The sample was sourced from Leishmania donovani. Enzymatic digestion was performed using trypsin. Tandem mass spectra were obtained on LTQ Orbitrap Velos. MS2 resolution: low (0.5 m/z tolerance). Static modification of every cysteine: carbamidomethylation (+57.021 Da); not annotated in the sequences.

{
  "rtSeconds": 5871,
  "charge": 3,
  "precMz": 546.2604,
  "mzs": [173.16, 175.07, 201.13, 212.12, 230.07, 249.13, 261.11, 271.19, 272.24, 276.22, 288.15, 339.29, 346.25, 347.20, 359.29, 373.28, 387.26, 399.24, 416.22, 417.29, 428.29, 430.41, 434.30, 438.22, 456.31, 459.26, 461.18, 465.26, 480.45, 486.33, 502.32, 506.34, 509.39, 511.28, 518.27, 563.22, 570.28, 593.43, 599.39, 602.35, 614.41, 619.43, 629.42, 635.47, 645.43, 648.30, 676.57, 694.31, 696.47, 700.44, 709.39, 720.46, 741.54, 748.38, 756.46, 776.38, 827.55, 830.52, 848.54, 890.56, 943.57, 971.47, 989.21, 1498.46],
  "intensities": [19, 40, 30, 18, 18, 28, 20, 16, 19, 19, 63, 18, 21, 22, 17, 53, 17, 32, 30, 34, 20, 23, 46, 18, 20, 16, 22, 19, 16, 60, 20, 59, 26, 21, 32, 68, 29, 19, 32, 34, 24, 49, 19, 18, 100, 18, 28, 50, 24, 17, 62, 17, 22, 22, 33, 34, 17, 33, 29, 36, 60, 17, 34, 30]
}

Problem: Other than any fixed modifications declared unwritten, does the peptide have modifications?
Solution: No modifications to list.

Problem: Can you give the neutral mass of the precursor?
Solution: 1635.759 Da, which is the difference m/z − 1.00728 multiplied by 3.

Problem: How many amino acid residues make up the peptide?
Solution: Its length is 15 residues.

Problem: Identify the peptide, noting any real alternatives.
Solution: HACLAGVYAMESATR
Certainty: 99%
Other contenders: none in contention

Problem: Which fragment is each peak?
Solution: y5 563.22, b7 709.39, b9 943.57, y6 694.31, y4 434.30, y1 175.07, b11 2+ 602.35, y4-H2O 416.22, y3 347.20, y14-H2O 2+ 741.54, y7-NH3 748.38, b7-H2O 2+ 346.25, b11-H2O 2+ 593.43, y2 276.22